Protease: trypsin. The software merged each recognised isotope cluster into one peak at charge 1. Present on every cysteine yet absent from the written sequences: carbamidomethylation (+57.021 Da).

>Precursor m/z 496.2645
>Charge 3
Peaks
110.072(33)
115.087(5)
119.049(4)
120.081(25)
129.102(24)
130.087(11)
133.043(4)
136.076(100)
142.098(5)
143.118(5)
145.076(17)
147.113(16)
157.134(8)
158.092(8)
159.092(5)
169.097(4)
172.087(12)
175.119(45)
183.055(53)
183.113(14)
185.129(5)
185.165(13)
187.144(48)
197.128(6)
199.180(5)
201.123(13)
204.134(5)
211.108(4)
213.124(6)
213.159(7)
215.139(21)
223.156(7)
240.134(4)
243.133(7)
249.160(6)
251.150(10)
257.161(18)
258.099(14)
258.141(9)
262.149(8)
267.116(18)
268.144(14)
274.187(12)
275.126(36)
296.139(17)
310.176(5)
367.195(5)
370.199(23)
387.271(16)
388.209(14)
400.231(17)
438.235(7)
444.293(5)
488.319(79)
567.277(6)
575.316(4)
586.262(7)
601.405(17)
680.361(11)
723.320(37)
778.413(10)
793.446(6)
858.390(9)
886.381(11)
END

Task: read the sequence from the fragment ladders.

Charge 3+ and m/z 496.2645 put the neutral mass of the precursor at 1485.772 Da.

y series, C-terminal residue first, counted from water plus a proton (19.018):
y1 175.119: +156.101 = R
y2 274.187: +99.068 = V
y3 387.271: +113.084 = L/I
y4 488.319: +101.048 = T
y5 601.405: +113.086 = L/I
Remainder from the last y ion to MH+: 885.37 = an unread stretch

b series from the N-terminal end, starting value H+ (1.007):
b2 275.126: +274.119 = possibly H + H
b3 388.209: +113.083 = L/I
b? 723.320: +335.111 = an unread stretch
b? 886.381: +163.061 = Y

So far the sequence reads [274.119]L[335.111]YLTLVR, with masses in place of the unread parts. L = Leu or Ile.

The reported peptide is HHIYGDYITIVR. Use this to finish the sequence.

274.119 Da is HH, whose residues add up to 274.118.
335.111 Da is YGD, whose residues add up to 335.112.
Whole peptide: calculated 1485.773 Da, measured 1485.772.

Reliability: 0.99
Peaks accounted for: 136.08 -> Imm-Y, 488.32 -> y4, 187.14 -> int(IT-CO), 175.12 -> y1, 723.32 -> b6, 275.13 -> b2, 110.07 -> Imm-H, 370.20 -> b3-H2O, 215.14 -> int(IT), 257.16 -> y2-NH3, 601.41 -> y5, 387.27 -> y3, 388.21 -> b3, 185.17 -> int(IV-CO), 274.19 -> y2, 886.38 -> b7, 251.15 -> int(HI), 858.39 -> a7, 158.09 -> y1-NH3, 213.16 -> int(IV), 223.16 -> int(HI-CO), 197.13 -> int(IT-H2O), 367.20 -> y9+++